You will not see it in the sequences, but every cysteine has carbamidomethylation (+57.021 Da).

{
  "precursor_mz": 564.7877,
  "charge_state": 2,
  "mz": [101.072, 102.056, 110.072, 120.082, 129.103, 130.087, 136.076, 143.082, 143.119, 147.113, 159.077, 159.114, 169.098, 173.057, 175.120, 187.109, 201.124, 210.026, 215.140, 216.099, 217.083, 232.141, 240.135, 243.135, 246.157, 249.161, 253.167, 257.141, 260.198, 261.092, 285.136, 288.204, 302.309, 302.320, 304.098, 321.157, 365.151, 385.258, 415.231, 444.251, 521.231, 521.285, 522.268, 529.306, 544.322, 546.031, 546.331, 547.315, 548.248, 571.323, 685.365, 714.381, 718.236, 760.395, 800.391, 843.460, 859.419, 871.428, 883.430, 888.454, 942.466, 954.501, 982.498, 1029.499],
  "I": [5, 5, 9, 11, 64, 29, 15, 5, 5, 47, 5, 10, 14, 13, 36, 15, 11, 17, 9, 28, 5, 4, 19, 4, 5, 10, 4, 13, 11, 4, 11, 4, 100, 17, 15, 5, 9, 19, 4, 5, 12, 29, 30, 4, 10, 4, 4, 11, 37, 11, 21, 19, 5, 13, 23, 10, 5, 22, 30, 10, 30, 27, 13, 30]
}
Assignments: {"y1": 175.120, "y2": 288.204, "y3": 385.258, "y5": 571.323, "y6": 685.365, "y7": 800.391, "y8": 871.428, "y9": 942.466, "y10": 1029.499, "b2": 187.109, "b2-H2O": 169.098, "b3-H2O": 240.135, "a2": 159.114, "imm. E": 102.056}
Assignment: VSAADNGEPLR [firm]
Chemical formula: C46H77N15O18 | Calculated monoisotopic mass: 1127.5571 Da | Mass error: +3.3 ppm | Matched intensity: 25% | Backbone bonds with an ion: 9 of 10 | Organism: Bos taurus | Stretches of unproven order: G7-E8

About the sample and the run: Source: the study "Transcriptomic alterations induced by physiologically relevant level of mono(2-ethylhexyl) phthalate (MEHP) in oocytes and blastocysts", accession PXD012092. The sample is from Bos taurus. Pooled oocytes lysed in 8 M urea, reduced, alkylated, trypsin digested, desalted on Oasis HLB; nanoAcquity UPLC with a T3 HSS C18 column and a 155 min gradient; Q Exactive HF, DDA Top20. The sample: material: in vitro matured oocytes (pool of 200). Peptides were produced with trypsin as the protease.